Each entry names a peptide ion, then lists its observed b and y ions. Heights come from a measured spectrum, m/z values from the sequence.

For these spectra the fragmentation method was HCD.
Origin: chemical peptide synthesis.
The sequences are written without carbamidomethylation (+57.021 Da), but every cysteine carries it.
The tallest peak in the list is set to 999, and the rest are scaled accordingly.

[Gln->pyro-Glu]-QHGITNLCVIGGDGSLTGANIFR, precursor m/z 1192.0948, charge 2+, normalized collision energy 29
  175.119; 180 (y1+)
  249.098; 120 (b2+)
  306.120; 220 (b3+)
  322.187; 120 (y2+)
  419.204; 290 (b4+)
  435.271; 40 (y3+)
  520.251; 140 (b5+)
  549.314; 90 (y4+)
  617.306; 60 (b12++)
  620.352; 30 (y5+)
  634.294; 420 (b6+)
  677.373; 170 (y6+)
  747.378; 549 (b7+)
  778.421; 130 (y7+)
  891.505; 60 (y8+)
  907.409; 330 (b8+)
  1006.477; 370 (b9+)
  1035.558; 360 (y10+)
  1119.562; 360 (b10+)
  1150.585; 70 (y11+)
  1176.583; 90 (b11+)
  1207.607; 230 (y12+)
  1264.628; 999 (y13+)
  1348.631; 80 (b13+)
  1377.712; 539 (y14+)
  1476.781; 240 (y15+)
  1636.811; 280 (y16+)
  1749.895; 80 (y17+)
  1863.938; 90 (y18+)
  1964.986; 80 (y19+)

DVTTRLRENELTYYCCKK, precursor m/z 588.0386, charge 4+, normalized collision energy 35
  147.113; 160 (y1+)
  215.103; 80 (b2+)
  275.208; 120 (y2+)
  298.138; 90 (y4++)
  316.150; 10 (b3+)
  379.670; 170 (y5++)
  405.542; 20 (b10+++)
  421.746; 20 (b7++)
  435.238; 200 (y3+)
  461.202; 90 (y6++)
  476.920; 70 (b12+++)
  486.267; 30 (b8++)
  511.725; 30 (y7++)
  543.289; 120 (b9++)
  573.299; 20 (b5+)
  595.269; 460 (y4+)
  607.810; 999 (b10++)
  664.352; 360 (b11++)
  686.383; 20 (b6+)
  712.351; 30 (y16+++)
  714.876; 470 (b12++)
  758.332; 300 (y5+)
  796.407; 210 (b13++)
  877.939; 40 (b14++)
  921.396; 100 (y6+)
  957.954; 10 (b15++)
  1022.443; 40 (y7+)

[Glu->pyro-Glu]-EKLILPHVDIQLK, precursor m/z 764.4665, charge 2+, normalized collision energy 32
  147.113; 200 (y1+)
  240.134; 230 (b2+)
  260.197; 140 (y2+)
  353.218; 609 (b3+)
  388.255; 50 (y3+)
  426.751; 70 (y7++)
  466.302; 559 (b4+)
  475.277; 130 (y8++)
  501.340; 130 (y4+)
  514.300; 30 (b9++)
  531.819; 20 (y9++)
  579.386; 220 (b5+)
  616.366; 110 (y5+)
  644.903; 30 (y11++)
  715.435; 100 (y6+)
  813.498; 30 (b7+)
  852.494; 100 (y7+)
  949.547; 999 (y8+)
  1027.594; 50 (b9+)
  1062.631; 250 (y9+)
  1140.678; 50 (b10+)
  1175.715; 30 (y10+)
  1268.736; 70 (b11+)
  1381.820; 30 (b12+)

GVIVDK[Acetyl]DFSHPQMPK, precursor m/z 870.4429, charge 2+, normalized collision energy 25
  147.113; 70 (y1+)
  244.166; 659 (y2+)
  270.181; 719 (b3+)
  369.250; 140 (b4+)
  484.277; 80 (b5+)
  600.317; 999 (y5+)
  628.808; 140 (y10++)
  686.322; 430 (y11++)
  735.856; 839 (y12++)
  737.376; 160 (y6+)
  792.398; 599 (y13++)
  824.408; 110 (y7+)
  971.477; 340 (y8+)
  1086.504; 390 (y9+)
  1140.568; 539 (b10+)
  1256.609; 330 (y10+)
  1371.636; 789 (y11+)
  1470.705; 490 (y12+)
  1496.720; 410 (b13+)

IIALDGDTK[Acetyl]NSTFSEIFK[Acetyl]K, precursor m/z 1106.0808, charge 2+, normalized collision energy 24
  147.113; 170 (y1+)
  227.175; 470 (b2+)
  298.213; 839 (b3+)
  317.218; 440 (y2+)
  411.297; 170 (b4+)
  464.287; 919 (y3+)
  526.324; 340 (b5+)
  577.371; 380 (y4+)
  583.345; 40 (b6+)
  698.372; 200 (b7+)
  706.413; 170 (y5+)
  706.875; 30 (y11++)
  757.398; 40 (y12++)
  793.445; 500 (y6+)
  799.420; 130 (b8+)
  843.423; 120 (y14++)
  900.936; 200 (y15++)
  940.514; 360 (y7+)
  957.478; 589 (y16++)
  969.525; 200 (b9+)
  992.997; 999 (y17++)
  1041.562; 380 (y8+)
  1049.539; 110 (y18++)
  1083.568; 220 (b10+)
  1128.594; 539 (y9+)
  1170.600; 50 (b11+)
  1242.636; 869 (y10+)
  1412.742; 380 (y11+)
  1418.716; 40 (b13+)
  1513.790; 340 (y12+)
  1628.817; 110 (y13+)
  1685.838; 430 (y14+)
  1800.865; 350 (y15+)
  1913.949; 40 (y16+)

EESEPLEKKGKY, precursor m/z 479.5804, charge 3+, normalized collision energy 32
  182.081; 30 (y1+)
  259.092; 20 (b2+)
  310.176; 10 (y2+)
  312.197; 20 (y5++)
  367.198; 30 (y3+)
  433.261; 50 (y7++)
  481.787; 999 (y8++)
  495.293; 50 (y4+)
  546.308; 30 (y9++)
  589.824; 160 (y10++)
  623.388; 60 (y5+)
  628.330; 20 (b11++)
  654.346; 20 (y11++)
  752.430; 100 (y6+)
  865.514; 60 (y7+)
  962.567; 80 (y8+)

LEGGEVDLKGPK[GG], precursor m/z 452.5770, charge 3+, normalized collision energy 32
  243.134; 589 (b2+)
  261.156; 150 (y1+)
  300.155; 60 (b3+)
  328.708; 20 (y5++)
  357.177; 40 (b4+)
  358.208; 999 (y2+)
  386.222; 10 (y6++)
  415.230; 879 (y3+)
  435.756; 30 (y7++)
  486.219; 70 (b5+)
  500.277; 310 (y8++)
  528.788; 110 (y9++)
  543.325; 320 (y4+)
  557.299; 30 (y10++)
  585.288; 20 (b6+)
  656.409; 250 (y5+)
  700.315; 40 (b7+)
  771.436; 480 (y6+)
  870.504; 190 (y7+)
  999.547; 160 (y8+)
  1056.568; 30 (y9+)

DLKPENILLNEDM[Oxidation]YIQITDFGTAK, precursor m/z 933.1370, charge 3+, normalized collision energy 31
  147.113; 180 (y1+)
  218.150; 190 (y2+)
  229.118; 70 (b2+)
  319.198; 110 (y3+)
  357.213; 60 (b3+)
  370.185; 30 (y7++)
  376.219; 440 (y4+)
  405.721; 40 (b7++)
  462.263; 70 (b8++)
  523.287; 679 (y5+)
  583.309; 50 (b5+)
  638.314; 360 (y6+)
  640.348; 60 (b11++)
  697.352; 200 (b6+)
  697.862; 30 (b12++)
  739.362; 999 (y7+)
  771.379; 50 (b13++)
  810.436; 539 (b7+)
  852.446; 739 (y8+)
  881.404; 30 (y15++)
  909.453; 30 (b15++)
  923.520; 450 (b8+)
  980.505; 899 (y9+)
  1036.604; 310 (b9+)
  1051.030; 30 (y18++)
  1093.589; 460 (y10+)
  1150.647; 70 (b10+)
  1256.652; 210 (y11+)
  1279.689; 70 (b11+)
  1394.716; 80 (b12+)
  1403.688; 40 (y12+)
  1518.714; 40 (y13+)
  1541.752; 40 (b13+)
  1647.757; 30 (y14+)

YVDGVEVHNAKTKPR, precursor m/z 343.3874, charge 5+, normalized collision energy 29
  136.589; 39 (y2++)
  175.119; 235 (y1+)
  251.161; 137 (y4++)
  263.139; 274 (b2+)
  272.172; 881 (y2+)
  315.208; 78 (y5++)
  317.854; 920 (y8+++)
  350.727; 137 (y6++)
  350.877; 353 (y9+++)
  378.166; 157 (b3+)
  393.891; 137 (y10+++)
  400.267; 333 (y3+)
  407.748; 568 (y7++)
  426.914; 59 (y11+++)
  435.187; 274 (b4+)
  445.921; 20 (y12+++)
  476.278; 999 (y8++)
  501.314; 744 (y4+)
  525.812; 176 (y9++)
  534.256; 59 (b5+)
  590.333; 235 (y10++)
  629.409; 118 (y5+)
  639.867; 20 (y11++)
  700.446; 137 (y6+)
  814.489; 176 (y7+)

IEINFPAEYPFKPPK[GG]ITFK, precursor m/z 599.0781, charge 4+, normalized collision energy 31
  147.113; 50 (y1+)
  243.134; 200 (b2+)
  294.181; 50 (y2+)
  356.218; 40 (b3+)
  395.229; 50 (y3+)
  439.596; 410 (y10+++)
  470.261; 130 (b4+)
  472.782; 200 (y7++)
  493.950; 70 (y11+++)
  508.313; 20 (y4+)
  536.829; 150 (y8++)
  592.994; 90 (y14+++)
  610.364; 80 (y9++)
  617.329; 400 (b5+)
  658.890; 999 (y10++)
  714.382; 20 (b6+)
  740.422; 350 (y11++)
  750.451; 20 (y5+)
  785.419; 100 (b7+)
  804.943; 160 (y12++)
  840.461; 160 (y13++)
  847.504; 80 (y6+)
  888.988; 210 (y14++)
  914.462; 140 (b8+)
  944.556; 829 (y7+)
  962.522; 30 (y15++)
  1019.543; 20 (y16++)
  1072.651; 50 (y8+)
  1219.720; 20 (y9+)
  1316.772; 30 (y10+)

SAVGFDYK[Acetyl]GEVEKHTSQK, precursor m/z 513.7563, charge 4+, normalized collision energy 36
  147.113; 340 (y1+)
  159.076; 999 (b2+)
  258.145; 430 (b3+)
  275.171; 70 (y2+)
  300.659; 50 (y5++)
  315.166; 60 (b4+)
  362.203; 330 (y3+)
  438.233; 80 (y11+++)
  463.251; 440 (y4+)
  478.762; 250 (y8++)
  571.794; 839 (y10++)
  600.310; 589 (y5+)
  656.846; 829 (y11++)
  728.405; 430 (y6+)
  738.378; 559 (y12++)
  795.892; 689 (y13++)
  857.448; 370 (y7+)
  869.426; 70 (y14++)
  897.936; 350 (y15++)
  956.516; 320 (y8+)
  1085.559; 170 (y9+)
  1142.580; 769 (y10+)
  1312.686; 90 (y11+)

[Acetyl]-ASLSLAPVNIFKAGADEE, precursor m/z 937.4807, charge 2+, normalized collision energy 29
  148.060; 20 (y1+)
  201.087; 40 (b2+)
  277.103; 30 (y2+)
  314.171; 260 (b3+)
  392.130; 40 (y3+)
  401.203; 340 (b4+)
  463.167; 10 (y4+)
  514.287; 270 (b5+)
  520.189; 30 (y5+)
  585.324; 290 (b6+)
  591.226; 60 (y6+)
  642.372; 10 (b12++)
  645.322; 120 (y12++)
  680.841; 80 (y13++)
  682.377; 10 (b7+)
  719.321; 200 (y7+)
  866.389; 190 (y8+)
  979.473; 50 (y9+)
  1008.572; 70 (b10+)
  1093.516; 100 (y10+)
  1192.584; 20 (y11+)
  1289.637; 999 (y12+)
  1354.773; 40 (b13+)
  1360.674; 230 (y13+)
  1411.794; 20 (b14+)
  1473.758; 40 (y14+)
  1482.832; 10 (b15+)
  1560.790; 30 (y15+)
  1597.858; 20 (b16+)